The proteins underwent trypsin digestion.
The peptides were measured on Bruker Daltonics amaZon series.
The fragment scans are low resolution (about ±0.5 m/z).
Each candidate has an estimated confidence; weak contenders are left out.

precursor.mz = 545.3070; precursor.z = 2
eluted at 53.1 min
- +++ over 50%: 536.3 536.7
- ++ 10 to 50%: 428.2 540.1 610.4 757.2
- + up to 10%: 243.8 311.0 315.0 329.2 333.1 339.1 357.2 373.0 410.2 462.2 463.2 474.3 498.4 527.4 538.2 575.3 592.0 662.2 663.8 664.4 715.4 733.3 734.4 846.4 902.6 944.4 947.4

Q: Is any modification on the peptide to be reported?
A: No reportable modification.

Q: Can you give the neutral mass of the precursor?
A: 1088.599 Da. Working: subtract the proton mass 1.00728 from the m/z, then multiply by 2.

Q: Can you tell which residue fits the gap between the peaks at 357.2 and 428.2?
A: Peak-to-peak difference 71.0; matches alanine (A), residue mass 71.0.

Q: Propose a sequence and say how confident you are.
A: AATLASIEEGK
Est. probability: 0.99

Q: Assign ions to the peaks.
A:
* 536.3 = p-H2O++
* 757.2 = b8+
* 610.4 = b7-H2O+
* 428.2 = b5+
* 662.2 = y6+
* 333.1 = y3+
* 462.2 = y4+
* 575.3 = y5+
* 474.3 = y9++
* 715.4 = y7-H2O+
* 733.3 = y7+
* 947.4 = y9+
* 329.2 = a4+
* 357.2 = b4+
* 339.1 = b4-H2O+
* 315.0 = y3-H2O+
* 410.2 = b5-H2O+
* 734.4 = y7+ M+1
* 846.4 = y8+